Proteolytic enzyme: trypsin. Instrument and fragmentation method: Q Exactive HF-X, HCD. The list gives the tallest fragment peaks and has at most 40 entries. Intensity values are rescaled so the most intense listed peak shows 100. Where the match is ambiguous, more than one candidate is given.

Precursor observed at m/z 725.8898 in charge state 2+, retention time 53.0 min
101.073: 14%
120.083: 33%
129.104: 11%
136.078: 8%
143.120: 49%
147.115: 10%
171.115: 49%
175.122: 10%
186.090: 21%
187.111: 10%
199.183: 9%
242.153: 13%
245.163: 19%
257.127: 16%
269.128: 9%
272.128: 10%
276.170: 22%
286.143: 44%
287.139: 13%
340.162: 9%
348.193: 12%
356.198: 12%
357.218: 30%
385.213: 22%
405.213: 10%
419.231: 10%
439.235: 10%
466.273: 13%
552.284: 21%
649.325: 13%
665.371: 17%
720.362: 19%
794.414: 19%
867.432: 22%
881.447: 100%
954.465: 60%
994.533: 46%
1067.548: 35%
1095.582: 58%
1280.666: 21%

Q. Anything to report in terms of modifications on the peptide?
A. No modifications to list.

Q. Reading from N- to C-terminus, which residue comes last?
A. Arginine (R).

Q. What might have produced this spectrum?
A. VAGQTISEIFETR
How sure: near certain, 99%

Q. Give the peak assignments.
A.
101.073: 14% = immonium Q
120.083: 33% = immonium F
129.104: 11% = ?
136.078: 8% = ?
143.120: 49% = a2
147.115: 10% = ?
171.115: 49% = b2
175.122: 10% = y1
186.090: 21% = GQ internal
187.111: 10% = ?
199.183: 9% = ?
242.153: 13% = ?
245.163: 19% = ?
257.127: 16% = AGQ internal
269.128: 9% = GQT-H2O internal
272.128: 10% = ?
276.170: 22% = y2
286.143: 44% = ?
287.139: 13% = GQT internal
340.162: 9% = ?
348.193: 12% = ?
356.198: 12% = b4
357.218: 30% = ?
385.213: 22% = ?
405.213: 10% = y3
419.231: 10% = ?
439.235: 10% = b5-H2O
466.273: 13% = ?
552.284: 21% = y4
649.325: 13% = ?
665.371: 17% = y5
720.362: 19% = ?
794.414: 19% = y6
867.432: 22% = ?
881.447: 100% = y7
954.465: 60% = ?
994.533: 46% = y8
1067.548: 35% = ?
1095.582: 58% = y9
1280.666: 21% = y11

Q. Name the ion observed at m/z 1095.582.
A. That's y9 at m/z 1095.582, in other words the last 9 residues (TISEIFETR), charge 1+.

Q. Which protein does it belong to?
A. Shikimate kinase (aroK, A0AB35G1I5, Leuconostoc gelidum), residues 43 to 55 (other genes whose proteins hold it: 1).

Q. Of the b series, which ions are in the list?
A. b2 and b4.

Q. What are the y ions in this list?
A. y1, y2, y3, y4, y5, y6, y7, y8, y9 and y11.